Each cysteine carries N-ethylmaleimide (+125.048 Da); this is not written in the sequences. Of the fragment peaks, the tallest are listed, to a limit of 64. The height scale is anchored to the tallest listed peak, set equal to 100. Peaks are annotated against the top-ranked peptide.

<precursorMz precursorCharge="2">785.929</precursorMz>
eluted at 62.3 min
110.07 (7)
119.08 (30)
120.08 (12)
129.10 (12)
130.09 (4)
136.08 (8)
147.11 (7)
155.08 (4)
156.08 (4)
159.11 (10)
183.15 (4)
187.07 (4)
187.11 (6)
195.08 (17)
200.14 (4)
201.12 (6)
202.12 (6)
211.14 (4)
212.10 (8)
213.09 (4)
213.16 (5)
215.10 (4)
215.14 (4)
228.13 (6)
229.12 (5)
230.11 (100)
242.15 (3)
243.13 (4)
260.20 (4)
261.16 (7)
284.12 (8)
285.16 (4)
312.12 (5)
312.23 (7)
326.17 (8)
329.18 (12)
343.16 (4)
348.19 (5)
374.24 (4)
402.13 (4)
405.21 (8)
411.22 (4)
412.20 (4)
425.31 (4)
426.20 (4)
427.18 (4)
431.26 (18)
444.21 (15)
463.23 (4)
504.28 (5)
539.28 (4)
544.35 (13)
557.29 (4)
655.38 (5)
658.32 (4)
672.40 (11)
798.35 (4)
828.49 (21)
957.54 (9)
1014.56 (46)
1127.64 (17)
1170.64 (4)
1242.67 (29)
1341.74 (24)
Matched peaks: 129.10 is y1-H2O, 130.09 is y1-NH3, 147.11 is y1, 187.07 is int. GE, 187.11 is int. VD-CO, 200.14 is int. QV-CO, 201.12 is int. DL-CO, 202.12 is a2, 212.10 is b2-H2O, 213.09 is b2-NH3, 215.10 is int. VD, 228.13 is int. QV, 229.12 is int. DL, 230.11 is b2, 242.15 is int. QL, 260.20 is y2, 285.16 is int. GVQ, 329.18 is b3, 343.16 is int. QVD, 374.24 is y3, 426.20 is b4-H2O, 427.18 is b4-NH3, 431.26 is y4, 444.21 is b4, 539.28 is b5-H2O, 544.35 is y5, 557.29 is b5, 655.38 is y6-NH3, 672.40 is y6, 828.49 is y8, 957.54 is y9, 1014.56 is y10, 1127.64 is y11, 1242.67 is y12, 1341.74 is y13
Sequence: TQVDLGEGVQLGNIK
Chance of being right: 0.99
Modified residues: none
Formula: C67H115N19O24
Monoisotopic mass: 1569.8362 Da
Share of listed intensity explained: 68%
Cleavages seen: 12 of 14
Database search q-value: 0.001
Source protein: LIM zinc-binding domain-containing protein (tag-273, A0A061AD47)
Position in protein: 508-522
Protein's organism: Caenorhabditis elegans
Order taken from the database: T1-Q2, G8-V9

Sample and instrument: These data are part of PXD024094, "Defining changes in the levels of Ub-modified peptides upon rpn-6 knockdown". The sample originates from Caenorhabditis elegans. Recorded for this sample: material: whole worms; genotype: wild type; time: day 5 of adulthood; extract: diGly (K-ε-GG) peptide enrichment; treatment: vector RNAi (control). The proteins underwent trypsin digestion. Fragment spectra were generated by HCD and measured on Q Exactive HF.